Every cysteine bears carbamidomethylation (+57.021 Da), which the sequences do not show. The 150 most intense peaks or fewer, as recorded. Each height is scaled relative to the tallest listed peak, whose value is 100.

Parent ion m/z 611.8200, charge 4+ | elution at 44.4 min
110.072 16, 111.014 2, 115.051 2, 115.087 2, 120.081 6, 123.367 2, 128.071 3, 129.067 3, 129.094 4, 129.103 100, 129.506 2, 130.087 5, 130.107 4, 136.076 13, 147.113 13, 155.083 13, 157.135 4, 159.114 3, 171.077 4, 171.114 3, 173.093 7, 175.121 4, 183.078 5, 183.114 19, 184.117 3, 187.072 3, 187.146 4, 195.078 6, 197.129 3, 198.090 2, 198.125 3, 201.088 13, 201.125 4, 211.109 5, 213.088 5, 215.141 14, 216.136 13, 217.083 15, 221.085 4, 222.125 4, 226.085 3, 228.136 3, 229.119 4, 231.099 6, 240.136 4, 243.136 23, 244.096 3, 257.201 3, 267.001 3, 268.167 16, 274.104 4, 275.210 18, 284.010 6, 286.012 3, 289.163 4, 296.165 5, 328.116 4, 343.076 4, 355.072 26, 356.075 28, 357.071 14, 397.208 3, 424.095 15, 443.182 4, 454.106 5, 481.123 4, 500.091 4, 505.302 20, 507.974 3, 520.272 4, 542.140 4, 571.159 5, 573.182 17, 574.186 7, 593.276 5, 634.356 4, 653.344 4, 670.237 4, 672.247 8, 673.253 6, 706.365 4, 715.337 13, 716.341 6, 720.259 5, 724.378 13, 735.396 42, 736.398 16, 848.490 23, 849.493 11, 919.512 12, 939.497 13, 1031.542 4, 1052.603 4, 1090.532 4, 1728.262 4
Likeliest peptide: SKESVSHAILQ[Deamidated]TDQALTETEKK
Confidence in the match: 40%
Competing matches: SKESVSHAILQTDQ[Deamidated]ALTETEKK (confidence 40%); SKESVSHAILQTDQALTETEKK picked at isotope +1 (confidence 5%)
Protein's organism: Homo sapiens
Observed mass: 2443.251 Da
Ion assignments for the leading candidate: 110.07 is Imm-H, 129.10 is y1-H2O, 130.09 is y1-NH3, 130.11 is y1-H2O M+1, 147.11 is y1, 173.09 is b3(2+), 198.13 is b2-H2O, 216.14 is b2, 257.20 is y2-H2O, 275.21 is y2, 505.30 is y4, 735.40 is y6, 736.40 is y6 M+1, 919.51 is y8, 939.50 is b9

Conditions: Sample from Homo sapiens. Proteins were digested with trypsin. Spectra were acquired by HCD fragmentation.